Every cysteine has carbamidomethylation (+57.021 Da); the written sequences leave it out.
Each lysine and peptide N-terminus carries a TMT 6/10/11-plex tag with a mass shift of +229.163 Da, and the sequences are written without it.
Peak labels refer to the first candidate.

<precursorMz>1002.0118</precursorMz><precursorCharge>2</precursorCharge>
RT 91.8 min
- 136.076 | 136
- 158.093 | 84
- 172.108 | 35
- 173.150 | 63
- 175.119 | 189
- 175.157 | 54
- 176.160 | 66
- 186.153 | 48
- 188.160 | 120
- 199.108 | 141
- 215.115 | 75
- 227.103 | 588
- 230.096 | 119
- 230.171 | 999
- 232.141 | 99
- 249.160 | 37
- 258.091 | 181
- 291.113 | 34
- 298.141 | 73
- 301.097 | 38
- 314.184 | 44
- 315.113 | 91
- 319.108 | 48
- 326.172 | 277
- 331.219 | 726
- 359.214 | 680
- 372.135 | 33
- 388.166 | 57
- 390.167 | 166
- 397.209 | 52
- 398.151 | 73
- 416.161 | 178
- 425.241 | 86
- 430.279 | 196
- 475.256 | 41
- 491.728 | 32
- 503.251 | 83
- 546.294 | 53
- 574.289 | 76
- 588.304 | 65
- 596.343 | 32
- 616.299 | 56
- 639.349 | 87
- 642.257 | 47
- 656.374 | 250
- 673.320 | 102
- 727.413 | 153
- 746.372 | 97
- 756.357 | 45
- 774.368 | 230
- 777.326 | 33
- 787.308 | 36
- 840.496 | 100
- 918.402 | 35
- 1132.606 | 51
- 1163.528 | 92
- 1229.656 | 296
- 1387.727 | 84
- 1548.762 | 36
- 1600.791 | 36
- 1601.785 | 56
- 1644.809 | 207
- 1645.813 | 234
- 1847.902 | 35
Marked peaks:
- y1, 175.119
- y2, 232.141
- y4, 430.279
- y6, 656.374
- y7, 727.413
- y8, 840.496
- y10, 1132.606
- y11, 1229.656
- y13, 1387.727
- y15, 1644.809
- b1, 359.214
- b3, 616.299
- b4, 673.320
- b5, 774.368
- b8, 1163.528
- y1-NH3, 158.093
- y2-NH3, 215.115
- y3-NH3, 314.184
- y6-NH3, 639.349
- b5-H2O, 756.357
- a1, 331.219
- a3, 588.304
- a5, 746.372
- internal-TP, 199.108
- internal-PE, 227.103
- internal-PC-CO, 230.096
- internal-PC, 258.091
- internal-APE, 298.141
- internal-CGT-H2O, 301.097
- internal-PCG, 315.113
- internal-CGT, 319.108
- internal-PEV, 326.172
- internal-PEY, 390.167
- internal-APEV, 397.209
- internal-PCGT, 416.161
- internal-PEVV, 425.241
- internal-PEYL, 503.251
- internal-PEYLA, 574.289
- internal-PCGTPE, 642.257
- immonium Y, 136.076
- whole tag, 230.171
- y15 13C, 1645.813
Assignment: EPCGTPEYLAPEVVGR (99%)
Monoisotopic mass: 2002.0033 Da | Precursor mass error: +2.9 ppm | Matched intensity: 88% | Bond coverage: 11 of 15 | Taxon: Mus musculus | Observed mass: 2002.009 Da | Order not shown by the fragments: P2-C3, E7-Y8, P11-E12

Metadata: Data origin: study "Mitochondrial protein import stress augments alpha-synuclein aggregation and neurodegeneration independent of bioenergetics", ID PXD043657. Sample origin: Mus musculus. The sample: material: spinal cord, Triton X-100 insoluble fraction; extract: 0.5% Triton X-100 insoluble fraction. The proteins underwent trypsin digestion. The measurements were made on Orbitrap Fusion Lumos.